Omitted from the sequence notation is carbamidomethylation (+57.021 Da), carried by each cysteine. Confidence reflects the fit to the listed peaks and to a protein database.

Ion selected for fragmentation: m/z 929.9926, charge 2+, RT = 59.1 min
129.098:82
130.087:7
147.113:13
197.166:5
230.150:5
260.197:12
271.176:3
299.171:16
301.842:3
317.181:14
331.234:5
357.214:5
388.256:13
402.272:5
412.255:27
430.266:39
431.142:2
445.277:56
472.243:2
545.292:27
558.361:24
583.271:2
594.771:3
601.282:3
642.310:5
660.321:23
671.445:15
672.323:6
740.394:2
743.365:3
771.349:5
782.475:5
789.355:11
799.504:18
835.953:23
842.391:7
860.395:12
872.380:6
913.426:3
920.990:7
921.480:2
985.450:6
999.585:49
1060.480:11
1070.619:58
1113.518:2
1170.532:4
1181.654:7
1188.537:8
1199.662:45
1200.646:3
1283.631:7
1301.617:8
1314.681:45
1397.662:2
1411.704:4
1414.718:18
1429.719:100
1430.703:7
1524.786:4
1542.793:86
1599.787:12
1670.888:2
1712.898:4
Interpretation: STKLDDEAAEQLLGGAIK, firm
PTMs: none; Chemical formula: C79H135N21O30; Calculated mass: 1857.9684 Da; Share of listed intensity explained: 86%; From protein: 3'(2'),5'-bisphosphate nucleotidase (SMACR_00652, A0A8S8ZY43); Residues the ladder does not order: S1-T2, A9-E10
Peak identities:
130.087 → y1-NH3
147.113 → y1
230.150 → internal TK
260.197 → y2
299.171 → b3-H2O
317.181 → b3
331.234 → y3
357.214 → internal KLD
388.256 → y4
402.272 → a4
412.255 → b4-H2O
430.266 → b4
431.142 → internal DDEA
445.277 → y5
472.243 → internal KLDD
545.292 → b5
558.361 → y6
594.771 → b11^2+
642.310 → b6-H2O
660.321 → b6
671.445 → y7
771.349 → b7-H2O
782.475 → y8-NH3
789.355 → b7
799.504 → y8
835.953 → y16^2+
842.391 → b8-H2O
860.395 → b8
913.426 → b9-H2O
920.990 → p-H2O^2+
921.480 → p-NH3^2+
999.585 → y10
1060.480 → b10
1070.619 → y11
1170.532 → b11-H2O
1181.654 → y12-H2O
1188.537 → b11
1199.662 → y12
1301.617 → b12
1314.681 → y13
1411.704 → y14-H2O
1414.718 → b13
1429.719 → y14
1524.786 → y15-H2O
1542.793 → y15
1599.787 → b16
1670.888 → y16

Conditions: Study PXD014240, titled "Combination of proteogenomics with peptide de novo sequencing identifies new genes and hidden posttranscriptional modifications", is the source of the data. Sample species: Sordaria macrospora. The sample: strain: R19027 (wild type); genotype: wild type; genome: PRJNA391581; material: mycelium; time: 7 days; medium: BMM liquid medium; method: trypsin digestion, pH 8. Proteins were subjected to digestion with trypsin.